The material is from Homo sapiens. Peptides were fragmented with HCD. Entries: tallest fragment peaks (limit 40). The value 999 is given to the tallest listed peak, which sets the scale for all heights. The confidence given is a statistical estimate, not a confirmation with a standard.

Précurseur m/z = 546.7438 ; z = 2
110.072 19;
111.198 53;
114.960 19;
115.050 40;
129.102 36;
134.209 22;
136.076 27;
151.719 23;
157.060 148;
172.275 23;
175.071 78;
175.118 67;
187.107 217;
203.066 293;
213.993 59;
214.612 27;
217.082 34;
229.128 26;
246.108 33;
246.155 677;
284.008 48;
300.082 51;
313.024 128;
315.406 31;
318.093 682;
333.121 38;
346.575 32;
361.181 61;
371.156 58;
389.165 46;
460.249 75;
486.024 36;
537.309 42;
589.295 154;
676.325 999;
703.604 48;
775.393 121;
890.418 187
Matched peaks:
175.118  y1 +R
246.155  y2 +A
361.181  y3 +D
460.249  y4 +V
589.295  y5 +E
676.325  y6 +S
775.393  y7 +V
890.418  y8 +D
203.066  b2 +SD
318.093  b3 +D
229.128  y2-NH3
300.082  b3-H2O
175.071  a2
187.107  int(VS)
217.082  int(SE)
Top candidate: SDDVSEVDAR [firm]
Chemical formula: C42H69N13O21
Calculated monoisotopic mass: 1091.4731 Da
Mass error: -0.0 ppm
Cleavages seen: 8 of 9
Neutral mass: 1091.473 Da